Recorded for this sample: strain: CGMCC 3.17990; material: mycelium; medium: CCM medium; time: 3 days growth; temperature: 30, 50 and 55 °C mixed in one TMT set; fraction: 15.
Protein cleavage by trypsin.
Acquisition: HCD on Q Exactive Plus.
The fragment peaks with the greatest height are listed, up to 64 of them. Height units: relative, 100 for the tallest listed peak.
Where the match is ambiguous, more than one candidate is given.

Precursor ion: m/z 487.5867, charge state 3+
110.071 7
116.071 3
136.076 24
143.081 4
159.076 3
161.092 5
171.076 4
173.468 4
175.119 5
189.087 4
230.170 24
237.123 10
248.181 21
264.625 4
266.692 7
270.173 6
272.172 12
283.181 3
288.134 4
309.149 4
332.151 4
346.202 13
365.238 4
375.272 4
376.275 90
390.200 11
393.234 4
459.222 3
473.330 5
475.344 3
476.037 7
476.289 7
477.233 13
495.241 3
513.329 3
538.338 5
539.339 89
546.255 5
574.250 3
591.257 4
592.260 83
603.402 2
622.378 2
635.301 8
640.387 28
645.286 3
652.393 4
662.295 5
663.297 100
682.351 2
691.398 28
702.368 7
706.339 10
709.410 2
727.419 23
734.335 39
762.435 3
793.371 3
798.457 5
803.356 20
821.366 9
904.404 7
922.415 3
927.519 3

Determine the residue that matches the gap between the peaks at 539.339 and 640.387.
Gap: 101.048 | Match: threonine (T) | Residue mass: 101.048

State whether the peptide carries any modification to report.
Yes. To be listed: a TMT 6/10/11-plex tag on the N-terminus, carbamidomethylation on C1, deamidation on N3 and a TMT 6/10/11-plex tag on K9.

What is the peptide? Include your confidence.
1. [+229.1629]-C[+57.0215]SN[+0.9840]AASTYK[+229.1629], probability 99%

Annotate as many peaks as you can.
m/z 663.297: b4+
m/z 376.275: y1+
m/z 539.339: y2+
m/z 592.260: b3+
m/z 734.335: b5+
m/z 640.387: y3+
m/z 230.170: intact tag
m/z 136.076: immonium Y
m/z 727.419: y4+
m/z 803.356: b6-H2O+
m/z 477.233: b2+
m/z 390.200: b1+
m/z 706.339: a5+
m/z 821.366: b6+
m/z 635.301: a4+
m/z 904.404: b7-H2O+
m/z 270.173: y2++
m/z 161.092: ST-CO internal
m/z 798.457: y5+
m/z 171.076: ST-H2O internal
m/z 143.081: AA internal
m/z 189.087: ST internal
m/z 922.415: b7+
m/z 645.286: b4-H2O+
m/z 159.076: AS internal
m/z 459.222: b2-H2O+
m/z 574.250: b3-H2O+
m/z 793.371: a6+
m/z 622.378: y3-H2O+
m/z 709.410: y4-H2O+

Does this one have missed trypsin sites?
The peptide contains none.

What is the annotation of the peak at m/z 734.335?
The ion at m/z 734.335 is b5+, corresponding to the first 5 residues (CSNAA), charge 1+.